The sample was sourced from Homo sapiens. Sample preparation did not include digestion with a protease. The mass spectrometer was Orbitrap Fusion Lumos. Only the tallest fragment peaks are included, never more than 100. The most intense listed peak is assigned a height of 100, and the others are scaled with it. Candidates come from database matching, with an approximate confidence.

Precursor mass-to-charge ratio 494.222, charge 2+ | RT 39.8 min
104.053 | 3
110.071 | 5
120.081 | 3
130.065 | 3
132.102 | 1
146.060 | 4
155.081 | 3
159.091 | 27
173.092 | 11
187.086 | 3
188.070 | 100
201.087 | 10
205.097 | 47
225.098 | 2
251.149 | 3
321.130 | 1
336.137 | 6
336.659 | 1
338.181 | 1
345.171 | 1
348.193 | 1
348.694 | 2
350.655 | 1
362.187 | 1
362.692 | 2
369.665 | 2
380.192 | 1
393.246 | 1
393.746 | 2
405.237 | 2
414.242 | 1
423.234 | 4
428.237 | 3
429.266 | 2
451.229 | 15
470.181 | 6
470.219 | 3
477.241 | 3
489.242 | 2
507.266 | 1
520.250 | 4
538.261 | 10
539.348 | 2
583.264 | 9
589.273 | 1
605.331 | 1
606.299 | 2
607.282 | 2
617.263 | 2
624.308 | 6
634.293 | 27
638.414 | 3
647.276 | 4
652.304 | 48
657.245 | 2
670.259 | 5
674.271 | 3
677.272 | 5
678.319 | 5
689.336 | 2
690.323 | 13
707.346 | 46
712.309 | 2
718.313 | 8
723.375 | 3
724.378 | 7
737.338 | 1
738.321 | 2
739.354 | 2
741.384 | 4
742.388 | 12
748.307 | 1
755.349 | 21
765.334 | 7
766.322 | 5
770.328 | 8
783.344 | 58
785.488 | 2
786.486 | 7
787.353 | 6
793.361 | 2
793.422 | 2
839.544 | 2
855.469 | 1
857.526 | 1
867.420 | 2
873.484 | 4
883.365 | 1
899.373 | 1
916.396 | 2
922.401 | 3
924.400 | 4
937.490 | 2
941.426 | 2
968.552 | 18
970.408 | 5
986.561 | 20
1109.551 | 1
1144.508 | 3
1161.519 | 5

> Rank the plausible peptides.
AEIHSNMW (99%)

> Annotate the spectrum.
104.053 (immonium M), 110.071 (immonium H), 159.091 (immonium W), 173.092 (a2), 187.086 (y1-H2O), 201.087 (b2), 205.097 (y1), 225.098 (HS internal), 251.149 (IH internal), 336.137 (y2), 338.181 (IHS internal), 380.192 (EIH internal), 423.234 (a4), 451.229 (b4), 470.181 (HSNM internal), 520.250 (b5-H2O), 538.261 (b5), 624.308 (a6), 634.293 (b6-H2O), 652.304 (b6), 657.245 (y5-NH3), 674.271 (y5), 755.349 (a7), 765.334 (b7-H2O), 766.322 (b7-NH3), 770.328 (y6-NH3), 783.344 (b7), 787.353 (y6), 899.373 (y7-NH3), 916.396 (y7)

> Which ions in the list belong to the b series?
b2, b4, b5, b6 and b7.